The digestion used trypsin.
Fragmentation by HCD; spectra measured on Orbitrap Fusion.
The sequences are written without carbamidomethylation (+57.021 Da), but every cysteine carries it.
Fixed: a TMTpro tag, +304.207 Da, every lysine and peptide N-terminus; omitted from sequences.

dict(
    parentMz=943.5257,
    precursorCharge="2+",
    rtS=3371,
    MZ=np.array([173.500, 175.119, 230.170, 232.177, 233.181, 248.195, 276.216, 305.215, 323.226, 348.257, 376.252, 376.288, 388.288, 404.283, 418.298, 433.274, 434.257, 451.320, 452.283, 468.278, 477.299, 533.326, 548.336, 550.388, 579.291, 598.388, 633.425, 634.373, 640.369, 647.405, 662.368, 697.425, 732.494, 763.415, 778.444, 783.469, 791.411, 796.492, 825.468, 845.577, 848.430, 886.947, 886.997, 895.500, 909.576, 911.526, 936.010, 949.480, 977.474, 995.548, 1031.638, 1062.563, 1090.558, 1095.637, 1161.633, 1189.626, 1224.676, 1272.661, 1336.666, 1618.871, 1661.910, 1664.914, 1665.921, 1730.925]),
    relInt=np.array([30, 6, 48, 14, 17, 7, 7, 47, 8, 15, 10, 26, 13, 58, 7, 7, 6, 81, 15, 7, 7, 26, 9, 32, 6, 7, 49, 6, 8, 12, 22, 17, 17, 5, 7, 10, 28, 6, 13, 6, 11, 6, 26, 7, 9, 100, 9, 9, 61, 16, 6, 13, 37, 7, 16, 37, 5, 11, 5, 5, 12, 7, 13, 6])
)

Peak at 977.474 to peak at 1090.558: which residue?
The difference is 113.084, which corresponds to leucine or isoleucine (L/I), residue mass 113.084.

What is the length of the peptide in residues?
Length: 11 residues.

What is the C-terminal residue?
Lysine, symbol K.

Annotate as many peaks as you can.
y1 at 451.32, y2 at 550.39, y3 at 697.43, y4 at 796.49, y5 at 909.58, y7 at 1095.64, y8 at 1224.68, b1 at 404.28, b2 at 533.33, b3 at 662.37, b4 at 791.41, b5 at 848.43, b6 at 977.47, b7 at 1090.56, b8 at 1189.63, b9 at 1336.67, y3-CH4SO at 633.43, y4-CH4SO at 732.49, y5-CH4SO at 845.58, y7-CH4SO at 1031.64, b9-CH4SO at 1272.66, a1 at 376.29, a3 at 634.37, a4 at 763.42, a6 at 949.48, a7 at 1062.56, a8 at 1161.63, prec-CH4SO++ at 911.53, intact tag at 305.22

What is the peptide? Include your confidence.
VEEEGEIVM[Oxidation]VK
Confidence: 99%

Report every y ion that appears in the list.
y1, y2, y3, y4, y5, y7 and y8.

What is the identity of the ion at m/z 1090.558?
The annotation at m/z 1090.558 is b7, which stands for the first 7 residues (VEEEGEI), charge 1+.